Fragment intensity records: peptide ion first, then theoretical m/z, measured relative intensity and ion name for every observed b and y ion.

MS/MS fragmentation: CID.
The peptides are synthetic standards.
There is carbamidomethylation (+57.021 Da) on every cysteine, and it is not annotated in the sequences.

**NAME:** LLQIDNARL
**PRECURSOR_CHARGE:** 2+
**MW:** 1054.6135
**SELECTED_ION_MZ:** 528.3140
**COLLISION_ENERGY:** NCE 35
|| mz || Rel. Int. || annotation ||
|| 227.18 || 29 || b2 ||
|| 288.20 || 12 || y2 ||
|| 294.66 || 1 || y5++ ||
|| 355.23 || 52 || b3 ||
|| 359.24 || 10 || y3 ||
|| 415.23 || 100 || y7++ ||
|| 462.77 || 39 || b8++ ||
|| 468.32 || 18 || b4 ||
|| 471.77 || 17 || y8++ ||
|| 473.28 || 20 || y4 ||
|| 583.34 || 9 || b5 ||
|| 588.31 || 64 || y5 ||
|| 697.39 || 3 || b6 ||
|| 701.39 || 98 || y6 ||
|| 768.43 || 3 || b7 ||
|| 829.45 || 75 || y7 ||
|| 924.53 || 2 || b8 ||
|| 942.54 || 3 || y8 ||
$$$$

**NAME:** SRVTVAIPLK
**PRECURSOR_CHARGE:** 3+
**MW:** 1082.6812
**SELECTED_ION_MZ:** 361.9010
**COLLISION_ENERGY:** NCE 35
|| mz || Rel. Int. || annotation ||
|| 147.11 || 38 || y1 ||
|| 179.13 || 19 || y3++ ||
|| 222.63 || 6 || b4++ ||
|| 235.67 || 12 || y4++ ||
|| 244.14 || 6 || b2 ||
|| 260.20 || 12 || y2 ||
|| 271.19 || 50 || y5++ ||
|| 272.17 || 38 || b5++ ||
|| 307.68 || 56 || b6++ ||
|| 320.72 || 19 || y6++ ||
|| 343.21 || 31 || b3 ||
|| 357.25 || 69 || y3 ||
|| 412.75 || 12 || b8++ ||
|| 444.26 || 25 || b4 ||
|| 469.30 || 12 || b9++ ||
|| 470.33 || 50 || y4 ||
|| 541.37 || 100 || y5 ||
|| 543.32 || 50 || b5 ||
|| 614.36 || 56 || b6 ||
$$$$

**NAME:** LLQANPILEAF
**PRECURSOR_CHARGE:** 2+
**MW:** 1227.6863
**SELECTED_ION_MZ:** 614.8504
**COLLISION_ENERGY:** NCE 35
|| mz || Rel. Int. || annotation ||
|| 227.18 || 2 || b2 ||
|| 237.12 || 27 || y2 ||
|| 355.23 || 6 || b3 ||
|| 366.17 || 16 || y3 ||
|| 426.27 || 10 || b4 ||
|| 479.25 || 31 || y4 ||
|| 540.31 || 83 || b5 ||
|| 592.33 || 12 || y5 ||
|| 637.37 || 2 || b6 ||
|| 689.39 || 100 || y6 ||
|| 750.45 || 42 || b7 ||
|| 803.43 || 17 || y7 ||
|| 863.53 || 42 || b8 ||
|| 874.47 || 6 || y8 ||
|| 992.58 || 80 || b9 ||
|| 1063.61 || 72 || b10 ||
$$$$

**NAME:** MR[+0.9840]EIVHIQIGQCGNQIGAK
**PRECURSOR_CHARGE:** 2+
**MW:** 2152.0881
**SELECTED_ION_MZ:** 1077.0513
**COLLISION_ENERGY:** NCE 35
|| mz || Rel. Int. || annotation ||
|| 388.26 || 2 || y4 ||
|| 488.24 || 4 || y9++ ||
|| 531.26 || 9 || b4 ||
|| 687.38 || 3 || y7 ||
|| 733.87 || 2 || b12++ ||
|| 762.39 || 28 || y14++ ||
|| 767.39 || 8 || b6 ||
|| 811.93 || 7 || y15++ ||
|| 819.40 || 4 || b14++ ||
|| 847.41 || 13 || y8 ||
|| 868.47 || 16 || y16++ ||
|| 880.47 || 19 || b7 ||
|| 883.43 || 5 || b15++ ||
|| 932.99 || 76 || y17++ ||
|| 939.97 || 4 || b16++ ||
|| 975.47 || 11 || y9 ||
|| 1004.00 || 10 || b18++ ||
|| 1008.53 || 23 || b8 ||
|| 1032.49 || 100 || y10 ||
|| 1121.61 || 30 || b9 ||
|| 1145.57 || 42 || y11 ||
|| 1178.64 || 4 || b10 ||
|| 1273.63 || 59 || y12 ||
|| 1306.69 || 10 || b11 ||
|| 1386.72 || 44 || y13 ||
|| 1466.72 || 6 || b12 ||
|| 1523.75 || 72 || b13 ||
|| 1622.84 || 10 || y15 ||
|| 1637.79 || 7 || b14 ||
|| 1735.93 || 6 || y16 ||
|| 1864.97 || 7 || y17 ||
|| 1878.93 || 8 || b16 ||
|| 1935.95 || 2 || b17 ||
$$$$

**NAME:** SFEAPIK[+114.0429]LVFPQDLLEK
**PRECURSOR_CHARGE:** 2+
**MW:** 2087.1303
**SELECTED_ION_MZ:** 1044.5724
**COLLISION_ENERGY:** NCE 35
|| mz || Rel. Int. || annotation ||
|| 364.15 || 2 || b3 ||
|| 389.24 || 3 || y3 ||
|| 435.19 || 3 || b4 ||
|| 502.32 || 8 || y4 ||
|| 532.24 || 2 || b5 ||
|| 617.35 || 4 || y5 ||
|| 645.32 || 4 || b6 ||
|| 722.41 || 8 || y11++ ||
|| 736.40 || 10 || b12++ ||
|| 745.41 || 3 || y6 ||
|| 778.96 || 2 || y12++ ||
|| 827.48 || 94 || y13++ ||
|| 842.46 || 94 || y7 ||
|| 863.00 || 48 || y14++ ||
|| 887.46 || 14 || b7 ||
|| 927.52 || 5 || y15++ ||
|| 971.52 || 6 || b16++ ||
|| 989.53 || 100 || y8 ||
|| 1000.55 || 15 || b8 ||
|| 1088.60 || 43 || y9 ||
|| 1099.61 || 34 || b9 ||
|| 1201.68 || 48 || y10 ||
|| 1246.68 || 40 || b10 ||
|| 1443.82 || 19 || y11 ||
|| 1471.79 || 2 || b12 ||
|| 1556.90 || 3 || y12 ||
|| 1586.82 || 4 || b13 ||
|| 1653.96 || 18 || y13 ||
|| 1699.91 || 3 || b14 ||
|| 1724.99 || 2 || y14 ||
|| 1812.99 || 3 || b15 ||
|| 1942.03 || 2 || b16 ||
$$$$